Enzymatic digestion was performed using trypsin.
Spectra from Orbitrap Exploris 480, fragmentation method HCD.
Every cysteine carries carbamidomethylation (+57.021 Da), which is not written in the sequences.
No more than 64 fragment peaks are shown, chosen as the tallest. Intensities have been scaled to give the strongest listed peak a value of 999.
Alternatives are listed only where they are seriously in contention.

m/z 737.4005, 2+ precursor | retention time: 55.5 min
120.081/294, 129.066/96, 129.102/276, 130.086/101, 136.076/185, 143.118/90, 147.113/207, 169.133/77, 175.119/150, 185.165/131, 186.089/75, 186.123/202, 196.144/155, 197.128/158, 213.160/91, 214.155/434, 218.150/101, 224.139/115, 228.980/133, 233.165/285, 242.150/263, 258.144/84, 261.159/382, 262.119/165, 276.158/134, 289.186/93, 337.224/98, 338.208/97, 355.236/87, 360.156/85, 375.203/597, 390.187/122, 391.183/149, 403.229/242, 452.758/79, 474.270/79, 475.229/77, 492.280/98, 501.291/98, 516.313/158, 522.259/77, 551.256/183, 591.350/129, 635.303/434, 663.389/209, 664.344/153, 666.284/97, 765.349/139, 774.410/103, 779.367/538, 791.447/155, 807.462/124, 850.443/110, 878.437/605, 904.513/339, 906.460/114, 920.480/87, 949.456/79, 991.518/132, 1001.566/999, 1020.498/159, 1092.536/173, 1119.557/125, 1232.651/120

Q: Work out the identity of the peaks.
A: 147.113 (y1+ +K) | 276.158 (y2+ +E) | 391.183 (y3+ +D) | 635.303 (y5+ +PF) | 949.456 (y8+ +NVT) | 475.229 (y8++) | 1020.498 (y9+ +A) | 1119.557 (y10+ +V) | 1232.651 (y11+ +I) | 242.150 (b2+ +QI) | 355.236 (b3+ +I) | 129.102 (y1-H2O+) | 130.086 (y1-NH3+) | 258.144 (y2-H2O+) | 224.139 (b2-H2O+) | 337.224 (b3-H2O+) | 338.208 (b3-NH3+) | 214.155 (a2+) | 360.156 (PFD internal) | 120.081 (Imm-F)

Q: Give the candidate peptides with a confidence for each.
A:
1. QIIVANVTPFDEK | firm, 99%
Apparently also in the isolation window: LGEHNIDVLEGNEQFINAAK [z=3] - 218.150 (y2+) | 289.186 (y3+) | 403.229 (y4+) | 516.313 (y5+) | 551.256 (b5+) | 664.344 (b6+) | 779.367 (b7+) | 878.437 (b8+) | 920.480 (y8+) | 991.518 (b9+)